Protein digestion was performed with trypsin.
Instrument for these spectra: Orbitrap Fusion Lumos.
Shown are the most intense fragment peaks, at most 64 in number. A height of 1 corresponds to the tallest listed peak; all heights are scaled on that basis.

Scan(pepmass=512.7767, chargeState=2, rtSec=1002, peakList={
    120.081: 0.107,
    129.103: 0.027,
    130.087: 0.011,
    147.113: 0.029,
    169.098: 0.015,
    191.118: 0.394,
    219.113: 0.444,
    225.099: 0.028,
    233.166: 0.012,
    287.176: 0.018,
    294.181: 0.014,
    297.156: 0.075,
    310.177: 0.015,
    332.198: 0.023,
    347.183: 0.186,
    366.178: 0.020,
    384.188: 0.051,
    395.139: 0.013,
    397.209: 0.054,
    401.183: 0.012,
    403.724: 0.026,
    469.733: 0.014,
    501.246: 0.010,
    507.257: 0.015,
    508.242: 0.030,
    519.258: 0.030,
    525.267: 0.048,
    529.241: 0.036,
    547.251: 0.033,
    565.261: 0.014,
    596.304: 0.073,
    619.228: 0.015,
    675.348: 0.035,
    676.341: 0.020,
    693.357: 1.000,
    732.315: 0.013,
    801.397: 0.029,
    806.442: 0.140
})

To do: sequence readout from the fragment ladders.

The precursor ion at m/z 512.7767 carries charge 2+, so its neutral mass is 1023.539 Da.

Stepping through the y ions from the C-terminus, beginning from water plus a proton (19.018):
y1 147.113: +128.095 = K
y2 310.177: +163.064 = Y
y3 397.209: +87.032 = S
y4 525.267: +128.058 = Q
y5 596.304: +71.037 = A
y6 693.357: +97.053 = P
y7 806.442: +113.085 = L/I
Subtracting the last y ion from MH+: 218.10 = possibly A + F (order not shown)

The b ions, taken from the N-terminus, build up from a proton (1.007):
b2 219.113: +218.106 = possibly A + F (order not shown)
b3 332.198: +113.085 = L/I

Partial sequence: (218.106 Da)LPAQSYK. Mass does not tell L from I, so L stands for either.

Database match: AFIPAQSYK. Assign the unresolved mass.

The gap of 218.106 is AF, calculated 218.106.
The peptide's calculated mass is 1023.539 Da.

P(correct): 99%
Assignments:
- y1, 147.113
- y2, 310.177
- y3, 397.209
- y4, 525.267
- y5, 596.304
- y6, 693.357
- y6^2, 347.183
- y7, 806.442
- y7^2, 403.724
- b2, 219.113
- b3, 332.198
- y1-H2O, 129.103
- y1-NH3, 130.087
- y4-H2O, 507.257
- y4-NH3, 508.242
- y6-H2O, 675.348
- a2, 191.118
- internal-PA, 169.098
- internal-PAQ, 297.156
- internal-PAQS, 384.188
- internal-PAQSY, 547.251
- Imm-F, 120.081